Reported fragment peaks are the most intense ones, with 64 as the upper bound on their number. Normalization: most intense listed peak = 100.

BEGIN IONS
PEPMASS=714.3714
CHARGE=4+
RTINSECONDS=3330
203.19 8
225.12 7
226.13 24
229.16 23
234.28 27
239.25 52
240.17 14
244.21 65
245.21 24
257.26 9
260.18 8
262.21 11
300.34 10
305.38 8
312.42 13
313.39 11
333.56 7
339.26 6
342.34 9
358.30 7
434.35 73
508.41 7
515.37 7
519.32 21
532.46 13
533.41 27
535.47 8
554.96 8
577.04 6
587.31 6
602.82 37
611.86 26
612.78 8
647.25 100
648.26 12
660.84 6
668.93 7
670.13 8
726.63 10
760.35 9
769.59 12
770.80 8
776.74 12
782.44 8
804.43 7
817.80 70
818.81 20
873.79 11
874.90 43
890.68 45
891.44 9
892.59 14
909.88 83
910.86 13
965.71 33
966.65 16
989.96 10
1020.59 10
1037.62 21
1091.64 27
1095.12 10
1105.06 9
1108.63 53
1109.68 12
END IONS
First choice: [+304.2054]-EVNENFAIDLIAQQPVNEVDHR [99%]
Modifications: an iTRAQ 8-plex tag on the N-terminus; Formula: C117[13C]7H196N35[15N]O41; Precursor mass error: +0.0 ppm; Explained intensity: 49%; Bonds covered: 10 of 21; From protein: NADH dehydrogenase [ubiquinone] iron-sulfur protein 6, mitochondrial (Ndufs6, M0RAX2); Residues: 56-77; Precursor neutral mass: 2853.456 Da
Annotation:
y11 2+	647.25
y16 2+	909.88
b1	434.35
y14 2+ or b12 2+	817.80
b7	1108.63
b5	890.68
y8	965.71
b2	533.41
b7-NH3 or b17-H2O 2+	1091.64
b6	1037.62
y8 13C	966.65
y2	312.42
b7 13C	1109.68
y6	769.59
b6-NH3	1020.59
y13 2+	760.35
b7 2+	554.96
b2-H2O	515.37
y4-H2O	508.41
b9 2+	668.93

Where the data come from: Material from Rattus rattus was analysed. Recorded for this sample: material: INS-1E insulinoma cells; strain: INS-1E. Digested with trypsin. Acquisition: CID on LTQ Orbitrap Velos. Expect fragment mass errors of up to 0.5 m/z.